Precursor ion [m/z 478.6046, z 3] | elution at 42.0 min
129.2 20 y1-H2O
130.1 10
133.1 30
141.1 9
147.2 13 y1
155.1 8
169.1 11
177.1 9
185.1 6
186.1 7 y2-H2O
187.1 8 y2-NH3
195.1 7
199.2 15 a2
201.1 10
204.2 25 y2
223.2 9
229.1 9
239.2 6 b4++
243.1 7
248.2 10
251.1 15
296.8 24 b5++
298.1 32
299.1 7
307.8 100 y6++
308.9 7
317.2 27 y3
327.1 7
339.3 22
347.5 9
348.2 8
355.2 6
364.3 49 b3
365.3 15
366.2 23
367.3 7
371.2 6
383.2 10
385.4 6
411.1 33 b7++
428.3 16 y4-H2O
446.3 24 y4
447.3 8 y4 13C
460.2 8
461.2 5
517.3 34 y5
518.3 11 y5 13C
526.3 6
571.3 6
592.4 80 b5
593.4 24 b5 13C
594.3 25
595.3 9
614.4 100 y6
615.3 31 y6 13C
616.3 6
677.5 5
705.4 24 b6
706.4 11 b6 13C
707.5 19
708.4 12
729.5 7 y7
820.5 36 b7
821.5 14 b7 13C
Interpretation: IIHIDIDPAEIGK
Estimated confidence: 0.99
Competing matches: n/a
Modifications: none; Formula: C65H108N16O20; Calculated monoisotopic mass: 1432.7926 Da; Precursor mass error: -0.4 ppm; Intensity explained: 64%; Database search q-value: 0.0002; Neutral mass: 1432.792 Da

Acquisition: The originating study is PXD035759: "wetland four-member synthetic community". Experimental condition: organism: Ruminiclostridium cellulolyticum + Desulfovibrio vulgaris + Methanospirillum hungatei + Methanosaeta concilii; strain: H10 + Hildenborough + JF-1 + GP6; material: cells (quad-culture cell pellet); medium: modified VM medium with 10 g/L cellulose. Proteolysis was carried out with trypsin. Note that the data were acquired on LTQ Orbitrap Elite with HCD fragmentation. Fragments were measured at unit resolution, so match them within 0.5 m/z.